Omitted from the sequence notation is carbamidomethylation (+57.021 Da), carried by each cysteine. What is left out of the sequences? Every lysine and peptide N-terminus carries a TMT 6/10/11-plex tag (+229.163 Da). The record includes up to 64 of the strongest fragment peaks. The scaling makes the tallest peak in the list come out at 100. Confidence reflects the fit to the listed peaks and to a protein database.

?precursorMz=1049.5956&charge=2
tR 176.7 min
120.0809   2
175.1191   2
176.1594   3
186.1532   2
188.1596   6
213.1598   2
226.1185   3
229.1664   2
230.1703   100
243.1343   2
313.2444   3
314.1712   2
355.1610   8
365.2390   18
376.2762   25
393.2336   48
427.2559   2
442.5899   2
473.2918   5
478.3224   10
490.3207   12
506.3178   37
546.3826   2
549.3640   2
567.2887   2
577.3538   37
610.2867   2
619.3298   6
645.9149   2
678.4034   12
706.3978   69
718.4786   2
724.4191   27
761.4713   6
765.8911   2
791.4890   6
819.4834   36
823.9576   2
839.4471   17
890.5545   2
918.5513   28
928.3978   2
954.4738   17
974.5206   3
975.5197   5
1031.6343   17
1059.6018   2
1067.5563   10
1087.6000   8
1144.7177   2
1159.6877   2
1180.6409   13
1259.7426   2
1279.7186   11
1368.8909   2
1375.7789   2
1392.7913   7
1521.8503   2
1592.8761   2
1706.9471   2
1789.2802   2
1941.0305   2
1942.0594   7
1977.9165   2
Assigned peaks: 376.2762 is y1 +K, 490.3207 is y2 +N, 724.4191 is y4 +FS, 839.4471 is y5 +D, 954.4738 is y6 +D, 1067.5563 is y7 +I, 1180.6409 is y8 +L, 1279.7186 is y9 +V, 1392.7913 is y10 +I, 1592.8761 is y12 +AE, 393.2336 is b1 +Y, 506.3178 is b2 +L, 577.3538 is b3 +A, 706.3978 is b4 +E, 819.4834 is b5 +I, 918.5513 is b6 +V, 1031.6343 is b7 +L, 1144.7177 is b8 +I, 1259.7426 is b9 +D, 1521.8503 is b11 +DF, 473.2918 is y2-NH3, 1375.7789 is y10-NH3, 365.2390 is a1, 478.3224 is a2, 549.3640 is a3, 678.4034 is a4, 791.4890 is a5, 890.5545 is a6, 213.1598 is internal-IV, 243.1343 is internal-EI, 314.1712 is internal-LAE, 427.2559 is internal-LAEI, 120.0809 is immonium F, 230.1703 is intact tag
Interpretation: YLAEIVLIDDFSNK (prob. 0.99)
Theoretical neutral mass: 2097.1764 Da | Mass error: +0.1 ppm | Bonds covered: 13 of 13 | From protein: N-acetylgalactosaminyltransferase 7 (GALNT7, Q86SF2) | Protein's organism: Homo sapiens | Measured neutral mass: 2097.177 Da

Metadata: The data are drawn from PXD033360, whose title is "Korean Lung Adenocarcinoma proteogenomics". Sample: Homo sapiens. The sample: material: lung tissue; clinical group: never-smoker lung adenocarcinoma without EGFR or ALK alteration; extract: tryptic peptides, high-pH reversed-phase fraction, global proteome; fraction: 5. The peptides result from digestion with trypsin. How were the spectra acquired? On Q Exactive, using HCD.